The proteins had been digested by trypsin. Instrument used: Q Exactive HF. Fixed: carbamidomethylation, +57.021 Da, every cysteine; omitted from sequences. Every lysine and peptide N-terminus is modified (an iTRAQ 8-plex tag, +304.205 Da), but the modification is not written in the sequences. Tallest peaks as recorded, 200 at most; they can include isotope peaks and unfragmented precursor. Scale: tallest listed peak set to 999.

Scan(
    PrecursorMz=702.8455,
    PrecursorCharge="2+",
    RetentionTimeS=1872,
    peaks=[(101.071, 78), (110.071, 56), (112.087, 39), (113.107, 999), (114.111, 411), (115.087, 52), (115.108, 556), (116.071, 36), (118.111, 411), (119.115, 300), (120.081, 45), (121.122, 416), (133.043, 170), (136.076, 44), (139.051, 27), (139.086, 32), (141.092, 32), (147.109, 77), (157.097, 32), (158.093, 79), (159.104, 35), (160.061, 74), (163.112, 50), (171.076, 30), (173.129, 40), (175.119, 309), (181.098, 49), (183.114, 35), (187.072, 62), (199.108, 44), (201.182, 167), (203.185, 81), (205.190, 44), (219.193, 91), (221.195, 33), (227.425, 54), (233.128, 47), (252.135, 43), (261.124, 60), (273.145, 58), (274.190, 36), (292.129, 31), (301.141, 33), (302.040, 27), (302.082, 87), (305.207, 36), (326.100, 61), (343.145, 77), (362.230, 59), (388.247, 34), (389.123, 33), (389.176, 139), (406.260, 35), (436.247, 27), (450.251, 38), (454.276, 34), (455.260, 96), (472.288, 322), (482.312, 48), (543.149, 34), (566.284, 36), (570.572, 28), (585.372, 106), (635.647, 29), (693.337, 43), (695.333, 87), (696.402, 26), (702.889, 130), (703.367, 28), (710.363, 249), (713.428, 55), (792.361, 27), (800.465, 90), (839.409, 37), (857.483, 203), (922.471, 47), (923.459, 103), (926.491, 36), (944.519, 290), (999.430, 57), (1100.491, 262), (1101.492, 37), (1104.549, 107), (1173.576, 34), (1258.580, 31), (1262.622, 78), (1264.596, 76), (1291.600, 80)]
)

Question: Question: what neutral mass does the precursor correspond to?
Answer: (m/z − 1.00728) × 2 = 1403.676 Da.

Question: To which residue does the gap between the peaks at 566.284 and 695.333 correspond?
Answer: The spacing comes out at 129.049. That corresponds to glutamate (E), residue mass 129.043.

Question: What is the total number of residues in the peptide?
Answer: 8 amino acid residues.

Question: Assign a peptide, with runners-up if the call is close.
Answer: TCEPYQFR (0.90)

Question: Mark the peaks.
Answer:
imm(Q): 101.071
imm(R-NH3): 112.087
reporter: 113.107
reporter: 114.111
reporter: 115.108
reporter: 118.111
reporter: 119.115
reporter: 121.122
imm(C(cam)): 133.043
imm(Y): 136.076
y1-NH3: 158.093
y1: 175.119
b1: 406.260
y3: 450.251
b2: 566.284
y5-NH3: 693.337
b3: 695.333
y5: 710.363
y6: 839.409
y7: 999.430

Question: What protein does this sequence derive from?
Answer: Prolow-density lipoprotein receptor-related protein 1 (LRP1, A0A452FZB2), residues 3489 to 3496.

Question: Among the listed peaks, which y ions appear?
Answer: y1, y3, y5, y6 and y7.

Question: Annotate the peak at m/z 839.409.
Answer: m/z 839.409 is labelled y6, which refers to the last 6 residues (EPYQFR), charge 1+.

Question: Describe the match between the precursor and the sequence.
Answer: Computed m/z 702.8478, giving -3.3 ppm error.